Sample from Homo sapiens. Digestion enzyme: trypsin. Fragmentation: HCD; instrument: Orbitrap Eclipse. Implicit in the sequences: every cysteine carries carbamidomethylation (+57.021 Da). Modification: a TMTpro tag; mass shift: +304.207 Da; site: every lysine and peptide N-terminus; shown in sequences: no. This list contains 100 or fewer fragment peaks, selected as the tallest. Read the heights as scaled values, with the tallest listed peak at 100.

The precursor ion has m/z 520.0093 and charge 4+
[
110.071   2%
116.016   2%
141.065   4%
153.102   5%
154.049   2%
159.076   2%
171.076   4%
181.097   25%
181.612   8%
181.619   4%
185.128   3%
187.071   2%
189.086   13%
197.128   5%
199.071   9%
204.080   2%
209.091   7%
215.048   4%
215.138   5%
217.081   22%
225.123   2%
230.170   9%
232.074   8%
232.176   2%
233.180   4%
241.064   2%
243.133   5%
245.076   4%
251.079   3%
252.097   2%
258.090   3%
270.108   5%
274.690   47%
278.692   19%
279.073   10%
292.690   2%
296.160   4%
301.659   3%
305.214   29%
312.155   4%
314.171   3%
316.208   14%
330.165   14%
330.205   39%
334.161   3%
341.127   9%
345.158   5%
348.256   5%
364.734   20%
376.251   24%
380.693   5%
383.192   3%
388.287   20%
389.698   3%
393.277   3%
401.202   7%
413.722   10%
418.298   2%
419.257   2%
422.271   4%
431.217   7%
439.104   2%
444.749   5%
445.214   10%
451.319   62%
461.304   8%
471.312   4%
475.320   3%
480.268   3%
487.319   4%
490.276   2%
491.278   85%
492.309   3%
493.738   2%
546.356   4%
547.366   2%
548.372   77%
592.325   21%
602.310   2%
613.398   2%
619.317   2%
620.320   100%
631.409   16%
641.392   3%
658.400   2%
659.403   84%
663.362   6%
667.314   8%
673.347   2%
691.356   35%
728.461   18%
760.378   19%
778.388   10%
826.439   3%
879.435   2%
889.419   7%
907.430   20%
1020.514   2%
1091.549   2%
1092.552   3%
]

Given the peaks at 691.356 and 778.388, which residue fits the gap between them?
With a residue mass of 87.032, serine (S) matches the gap of 87.032.

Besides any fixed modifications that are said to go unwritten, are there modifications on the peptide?
Yes, namely phosphorylation on T11.

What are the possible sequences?
ADEASELACPT[+79.9663]PK, secure

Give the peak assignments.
{"internal AS-H2O": 141.07, "internal AS": 159.08, "internal LA": 185.13, "internal SE-CO": 189.09, "internal SE-H2O": 199.07, "internal AC-CO": 204.08, "internal EL-CO": 215.14, "internal SE": 217.08, "internal EL-H2O": 225.12, "internal AC": 232.07, "internal EL": 243.13, "internal DE": 245.08, "internal PT[+79.9663]-CO": 251.08, "internal CP": 258.09, "y2 2+": 274.69, "internal PT[+79.9663]": 279.07, "internal ELA-H2O": 296.16, "intact tag": 305.21, "internal SEL-H2O": 312.16, "internal ELA": 314.17, "y3-H3PO4 2+": 316.21, "internal SEL": 330.17, "internal LAC": 345.16, "a1": 348.26, "y4-H3PO4 2+": 364.73, "b1": 376.25, "internal ASEL": 401.20, "y4 2+": 413.72, "internal CPT[+79.9663]": 439.10, "y5-H3PO4 2+": 444.75, "y1": 451.32, "y6-H3PO4 2+": 480.27, "b2": 491.28, "y5 2+": 493.74, "y2": 548.37, "a3": 592.33, "b3-H2O": 602.31, "b3": 620.32, "y3-H3PO4": 631.41, "a4": 663.36, "b4-H2O": 673.35, "b4": 691.36, "y4-H3PO4": 728.46, "b5-H2O": 760.38, "b5": 778.39, "y4": 826.44, "a6": 879.44, "b6-H2O": 889.42, "b6": 907.43, "b7": 1020.51, "b8": 1091.55, "b8 iso1": 1092.55}

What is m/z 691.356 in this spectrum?
Peak at m/z 691.356, assigned b4: the first 4 residues (ADEA), charge 1+.

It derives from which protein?
Fatty acid synthase (FASN, P49327), residues 2194 to 2206.

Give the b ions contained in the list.
b1, b2, b3, b4, b5, b6, b7 and b8.